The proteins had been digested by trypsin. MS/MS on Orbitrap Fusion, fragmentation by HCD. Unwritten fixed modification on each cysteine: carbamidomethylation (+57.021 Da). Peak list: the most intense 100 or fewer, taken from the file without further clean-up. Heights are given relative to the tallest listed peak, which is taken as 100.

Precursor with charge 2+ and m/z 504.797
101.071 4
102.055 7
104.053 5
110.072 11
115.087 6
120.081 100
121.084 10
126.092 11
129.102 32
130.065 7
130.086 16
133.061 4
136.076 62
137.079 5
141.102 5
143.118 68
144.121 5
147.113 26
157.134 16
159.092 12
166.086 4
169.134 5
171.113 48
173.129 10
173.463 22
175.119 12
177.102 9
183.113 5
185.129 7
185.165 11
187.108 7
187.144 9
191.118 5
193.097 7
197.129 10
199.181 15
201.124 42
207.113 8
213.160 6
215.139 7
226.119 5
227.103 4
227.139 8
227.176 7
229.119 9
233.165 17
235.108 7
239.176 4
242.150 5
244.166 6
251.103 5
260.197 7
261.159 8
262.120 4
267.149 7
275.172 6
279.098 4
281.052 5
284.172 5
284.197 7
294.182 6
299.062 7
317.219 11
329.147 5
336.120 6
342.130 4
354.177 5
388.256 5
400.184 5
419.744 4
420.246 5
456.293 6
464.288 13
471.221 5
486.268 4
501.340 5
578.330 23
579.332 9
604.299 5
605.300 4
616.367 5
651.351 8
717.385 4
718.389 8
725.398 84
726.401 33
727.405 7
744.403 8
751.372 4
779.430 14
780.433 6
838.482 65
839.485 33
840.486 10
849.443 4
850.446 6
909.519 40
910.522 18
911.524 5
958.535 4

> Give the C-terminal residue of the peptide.
It is lysine (K).

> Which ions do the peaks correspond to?
147.11: y1 +K
260.20: y2 +L
317.22: y3 +G
464.29: y4 +F
578.33: y5 +N
725.40: y6 +F
838.48: y7 +I
419.74: y7^2
909.52: y8 +A
171.11: b2 +VA
284.20: b3 +I
129.10: y1-H2O
130.09: y1-NH3
143.12: a2
157.13: int. AI-CO
185.13: int. AI
233.17: int. IF-CO
261.16: int. IF
262.12: int. FN
120.08: immonium F
121.08: immonium F iso1
144.12: a2 iso1
579.33: y5 iso1
726.40: y6 iso1
727.41: y6 iso2
839.49: y7 iso1
840.49: y7 iso2
910.52: y8 iso1
911.52: y8 iso2

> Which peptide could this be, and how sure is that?
VAIFNFGLK
Match probability: 99%

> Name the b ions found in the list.
b2 and b3.